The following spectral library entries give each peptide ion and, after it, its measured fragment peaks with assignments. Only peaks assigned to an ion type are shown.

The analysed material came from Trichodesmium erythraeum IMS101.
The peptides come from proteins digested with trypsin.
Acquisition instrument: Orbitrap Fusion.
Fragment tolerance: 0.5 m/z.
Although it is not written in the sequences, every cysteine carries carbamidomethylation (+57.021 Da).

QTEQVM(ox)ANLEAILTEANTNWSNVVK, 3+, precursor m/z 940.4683
246.1	25	y2
359.1	28	b3
442.1	100	y4-NH3
443.1	29	y4-NH3 iso1
459.2	24	y4
469.1	22	b4-H2O
470.2	26	b4-NH3
487.2	42	b4
546.3	24	y5
568.2	33	b5-H2O
586.2	24	b5
616.2	31	b11++
732.2	24	y6
787.2	26	b7-NH3
846.2	49	y7
901.3	23	b8-NH3
1014.3	41	b9-NH3
1061.5	44	y9
1132.5	48	y10
1143.4	23	b10-NH3
1231.5	53	b11
1232.4	22	b11 iso1
Assignment confidence: confident